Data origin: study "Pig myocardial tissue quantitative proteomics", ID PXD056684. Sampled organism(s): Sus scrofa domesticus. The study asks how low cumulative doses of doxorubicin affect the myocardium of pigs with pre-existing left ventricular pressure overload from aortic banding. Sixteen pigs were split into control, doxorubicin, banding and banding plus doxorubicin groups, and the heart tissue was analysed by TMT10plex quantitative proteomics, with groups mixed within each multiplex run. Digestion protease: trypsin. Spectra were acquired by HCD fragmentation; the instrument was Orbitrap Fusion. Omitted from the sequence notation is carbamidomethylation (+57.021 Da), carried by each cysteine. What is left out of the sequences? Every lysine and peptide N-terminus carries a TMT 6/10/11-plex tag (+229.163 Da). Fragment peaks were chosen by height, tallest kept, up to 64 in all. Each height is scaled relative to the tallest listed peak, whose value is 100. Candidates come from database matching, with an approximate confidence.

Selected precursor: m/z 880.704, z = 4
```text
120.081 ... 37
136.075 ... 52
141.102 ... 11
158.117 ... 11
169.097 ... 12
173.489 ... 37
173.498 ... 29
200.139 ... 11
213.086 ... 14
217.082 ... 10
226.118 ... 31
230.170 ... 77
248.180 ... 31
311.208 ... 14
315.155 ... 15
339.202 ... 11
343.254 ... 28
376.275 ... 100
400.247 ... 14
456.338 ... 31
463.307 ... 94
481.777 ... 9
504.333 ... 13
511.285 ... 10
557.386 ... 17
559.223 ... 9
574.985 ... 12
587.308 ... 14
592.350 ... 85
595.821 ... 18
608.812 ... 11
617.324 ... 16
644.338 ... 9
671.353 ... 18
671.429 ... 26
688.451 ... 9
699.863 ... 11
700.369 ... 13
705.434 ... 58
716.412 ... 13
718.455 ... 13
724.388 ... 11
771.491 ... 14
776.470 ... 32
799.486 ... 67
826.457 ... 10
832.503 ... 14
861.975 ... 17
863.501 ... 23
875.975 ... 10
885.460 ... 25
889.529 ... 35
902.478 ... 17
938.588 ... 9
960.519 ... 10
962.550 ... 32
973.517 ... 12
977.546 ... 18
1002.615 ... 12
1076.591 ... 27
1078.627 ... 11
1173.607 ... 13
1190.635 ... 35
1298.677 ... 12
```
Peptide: IITNQYNNPAGLYSSENISSFNSALESK (firm, 99%)
Chemical formula: C149[13C]8H245N37[15N]2O52 | Matched intensity: 63% | Bonds covered: 16 of 27 | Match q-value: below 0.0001 | Observed mass: 3518.787 Da
Peak assignments: y_1 = 376.28, y_2 = 463.31, y_3 = 592.35, whole tag = 230.17, b_5 = 799.49, y_4 = 705.43, immonium Y = 136.08, immonium F = 120.08, b_8 = 1190.64, y_5 = 776.47, b_6 = 962.55, internal PAG = 226.12, b_2 = 456.34, b_1 = 343.25, b_7 = 1076.59, b_4 = 671.43, y_6 = 863.50, y_7 = 977.55, b_3 = 557.39, a_5 = 771.49, b_8-NH3 = 1173.61, internal PA = 169.10, y_10 = 1298.68, internal PA-CO = 141.10, internal PAGL = 339.20, internal SE = 217.08, y_7-NH3 = 960.52